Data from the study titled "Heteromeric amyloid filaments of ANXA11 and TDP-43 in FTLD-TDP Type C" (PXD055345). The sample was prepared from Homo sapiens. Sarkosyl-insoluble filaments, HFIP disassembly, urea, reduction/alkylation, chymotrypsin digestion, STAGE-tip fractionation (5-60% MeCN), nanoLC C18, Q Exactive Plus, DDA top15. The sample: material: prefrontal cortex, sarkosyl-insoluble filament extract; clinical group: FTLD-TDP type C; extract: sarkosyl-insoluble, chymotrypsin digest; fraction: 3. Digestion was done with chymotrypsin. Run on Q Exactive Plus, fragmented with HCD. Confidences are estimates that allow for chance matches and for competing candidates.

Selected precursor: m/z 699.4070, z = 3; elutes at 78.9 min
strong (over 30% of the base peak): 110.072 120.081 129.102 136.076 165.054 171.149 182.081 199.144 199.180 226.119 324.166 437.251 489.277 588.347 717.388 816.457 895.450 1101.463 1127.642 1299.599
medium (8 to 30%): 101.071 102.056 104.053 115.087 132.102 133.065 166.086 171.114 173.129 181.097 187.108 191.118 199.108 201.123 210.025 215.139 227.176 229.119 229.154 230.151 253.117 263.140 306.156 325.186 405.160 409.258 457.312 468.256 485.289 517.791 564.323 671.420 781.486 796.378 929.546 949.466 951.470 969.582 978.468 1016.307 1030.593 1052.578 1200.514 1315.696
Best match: TKKVPQVSTPTLVEVSRNL
P(correct): 99%
Other possibilities: -
Molecular formula: C92H162N26O29
Theoretical neutral mass: 2095.2001 Da
Mass error: -0.4 ppm
Protein: Albumin (ALB, P02768)
Position in protein: 436-454
Residues the ladder does not order: T1-K2, K3-V4, P5-V7, S8-T9, S16-N18
Identified fragments:
717.39: y6
816.46: y7
1127.64: y10
588.35: y5
489.28: y4
564.32: y10++
457.31: b4
929.55: y8
325.19: internal-VPQ
969.58: b9
1030.59: y9
101.07: imm(Q)
132.10: y1
485.29: b9++
171.11: b3-NH3++
230.15: b2
229.12: y2-NH3
781.49: b7
102.06: imm(E)